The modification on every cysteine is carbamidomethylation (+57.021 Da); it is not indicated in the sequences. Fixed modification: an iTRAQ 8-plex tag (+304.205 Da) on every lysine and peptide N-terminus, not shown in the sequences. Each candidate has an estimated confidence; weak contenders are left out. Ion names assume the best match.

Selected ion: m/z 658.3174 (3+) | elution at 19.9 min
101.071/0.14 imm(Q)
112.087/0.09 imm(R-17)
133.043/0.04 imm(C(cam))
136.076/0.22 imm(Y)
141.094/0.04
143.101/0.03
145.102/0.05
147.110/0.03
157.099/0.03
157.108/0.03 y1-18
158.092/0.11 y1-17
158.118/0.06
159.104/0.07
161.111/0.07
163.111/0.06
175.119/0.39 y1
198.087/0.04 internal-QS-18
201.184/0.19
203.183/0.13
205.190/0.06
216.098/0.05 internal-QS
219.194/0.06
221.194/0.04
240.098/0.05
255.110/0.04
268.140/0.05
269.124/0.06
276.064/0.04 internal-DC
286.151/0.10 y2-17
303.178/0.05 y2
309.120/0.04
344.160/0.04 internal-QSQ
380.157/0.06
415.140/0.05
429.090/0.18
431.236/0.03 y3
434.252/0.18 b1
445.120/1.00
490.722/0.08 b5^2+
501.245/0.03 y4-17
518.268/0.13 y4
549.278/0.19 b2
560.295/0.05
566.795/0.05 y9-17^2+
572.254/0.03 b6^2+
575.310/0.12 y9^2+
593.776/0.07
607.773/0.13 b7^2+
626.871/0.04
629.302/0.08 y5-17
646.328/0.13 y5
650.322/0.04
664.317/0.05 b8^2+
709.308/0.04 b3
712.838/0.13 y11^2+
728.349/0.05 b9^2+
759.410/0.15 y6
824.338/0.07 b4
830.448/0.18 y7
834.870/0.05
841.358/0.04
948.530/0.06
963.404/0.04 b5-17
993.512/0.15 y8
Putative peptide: EDCDRYALQSQQR
Posterior probability: 0.99
Modified residues: only the fixed ones; Molecular formula: C73[13C]7H129N26[15N]O29S; Calculated monoisotopic mass: 1971.9375 Da; Error: -3.6 ppm; Bonds covered: 12 of 12; Precursor neutral mass: 1971.930 Da; Order taken from the database: none

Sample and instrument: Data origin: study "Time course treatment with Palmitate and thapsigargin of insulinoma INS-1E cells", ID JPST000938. The sample comes from Rattus rattus. Conditions of this sample: material: INS-1E insulinoma cells; strain: INS-1E. Protein digestion was performed with trypsin. Fragmentation was carried out by HCD, with LTQ Orbitrap Velos as the instrument.